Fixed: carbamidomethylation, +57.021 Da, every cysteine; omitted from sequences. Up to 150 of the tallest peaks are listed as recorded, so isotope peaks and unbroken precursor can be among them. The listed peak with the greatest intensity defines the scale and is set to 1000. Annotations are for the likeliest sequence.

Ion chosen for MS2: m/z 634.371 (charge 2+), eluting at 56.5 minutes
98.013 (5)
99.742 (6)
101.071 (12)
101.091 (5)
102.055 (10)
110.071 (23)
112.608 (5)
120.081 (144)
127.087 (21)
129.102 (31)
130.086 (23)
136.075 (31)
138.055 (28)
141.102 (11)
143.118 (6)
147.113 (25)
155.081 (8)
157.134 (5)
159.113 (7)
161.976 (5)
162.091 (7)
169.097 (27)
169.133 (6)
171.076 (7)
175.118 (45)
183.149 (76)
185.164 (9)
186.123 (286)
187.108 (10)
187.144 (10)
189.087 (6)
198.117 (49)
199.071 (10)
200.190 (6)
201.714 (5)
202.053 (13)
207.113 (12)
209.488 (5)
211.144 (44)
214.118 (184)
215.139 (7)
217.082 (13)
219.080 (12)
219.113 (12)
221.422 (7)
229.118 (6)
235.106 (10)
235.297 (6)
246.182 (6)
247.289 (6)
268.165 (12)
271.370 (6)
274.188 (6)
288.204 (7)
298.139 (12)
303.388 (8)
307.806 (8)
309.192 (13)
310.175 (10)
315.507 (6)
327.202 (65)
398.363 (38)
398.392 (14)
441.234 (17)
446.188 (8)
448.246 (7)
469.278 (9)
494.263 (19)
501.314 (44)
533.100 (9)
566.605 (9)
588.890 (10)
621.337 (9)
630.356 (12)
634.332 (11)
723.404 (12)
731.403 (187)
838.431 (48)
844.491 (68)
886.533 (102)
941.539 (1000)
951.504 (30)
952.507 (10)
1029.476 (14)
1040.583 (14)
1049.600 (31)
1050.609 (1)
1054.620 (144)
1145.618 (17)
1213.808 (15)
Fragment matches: 102.055 immonium E, 175.118 y1+, 183.149 internal LP-CO, 186.123 a2+, 187.144 internal IT-CO, 211.144 internal LP, 214.118 b2+, 215.139 internal IT, 274.188 y2+, 309.192 b3-H2O+, 310.175 b3-NH3+, 327.202 b3+, 441.234 internal PITE, 501.314 y4+, 630.356 y5+, 731.403 y6+, 844.491 y7+, 941.539 y8+, 1054.620 y9+
Proposed peptide: NVLPITEINVR - 99%
Molecular formula: C56H98N16O17
Calculated mass: 1266.7296 Da
Matched intensity: 66%
Cleavages seen: 8 of 10
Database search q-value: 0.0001
Source protein: VHS-domain-containing protein (A0A5K4FER3)
Order not shown by the fragments: N1-V2, I8-N9

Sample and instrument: The origin of the sample is Schistosoma mansoni. Sample conditions: material: esophageal fragment of adult worm; time: adult, 45 days after mouse infection. Peptides were generated by digestion with trypsin. These spectra were measured on Q Exactive HF.